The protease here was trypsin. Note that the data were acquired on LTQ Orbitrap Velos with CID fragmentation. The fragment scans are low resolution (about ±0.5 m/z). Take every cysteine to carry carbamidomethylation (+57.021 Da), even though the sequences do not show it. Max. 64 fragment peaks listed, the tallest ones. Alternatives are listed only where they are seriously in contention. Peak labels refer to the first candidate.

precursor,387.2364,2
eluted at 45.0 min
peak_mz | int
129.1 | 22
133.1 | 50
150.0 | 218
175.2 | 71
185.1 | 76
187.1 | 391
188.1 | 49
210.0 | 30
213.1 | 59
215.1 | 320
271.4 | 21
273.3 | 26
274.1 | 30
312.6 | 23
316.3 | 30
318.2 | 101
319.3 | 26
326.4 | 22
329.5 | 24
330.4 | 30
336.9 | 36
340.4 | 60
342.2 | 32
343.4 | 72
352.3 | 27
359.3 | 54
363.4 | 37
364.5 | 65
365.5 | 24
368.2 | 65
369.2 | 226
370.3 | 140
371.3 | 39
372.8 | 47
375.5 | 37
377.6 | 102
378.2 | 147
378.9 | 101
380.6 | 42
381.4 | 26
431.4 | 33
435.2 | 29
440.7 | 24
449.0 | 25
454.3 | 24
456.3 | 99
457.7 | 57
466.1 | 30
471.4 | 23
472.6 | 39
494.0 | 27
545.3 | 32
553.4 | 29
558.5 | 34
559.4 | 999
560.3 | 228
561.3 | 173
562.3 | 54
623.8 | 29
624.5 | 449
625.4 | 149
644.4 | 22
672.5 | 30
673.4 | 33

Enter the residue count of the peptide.
Residue count: 7.

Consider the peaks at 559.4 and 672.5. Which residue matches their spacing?
Peak-to-peak difference 113.1; matches leucine or isoleucine (L/I), residue mass 113.1.

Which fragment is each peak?
150.0  y1
318.2  y3
559.4  y5
672.5  y6
215.1  b2
456.3  b4
553.4  b5
624.5  b6
187.1  a2
378.2  prec-H2O^2
560.3  y5 13C
625.4  b6 13C

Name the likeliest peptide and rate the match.
TLKIPAM
Posterior probability: 0.99
Could also be: none close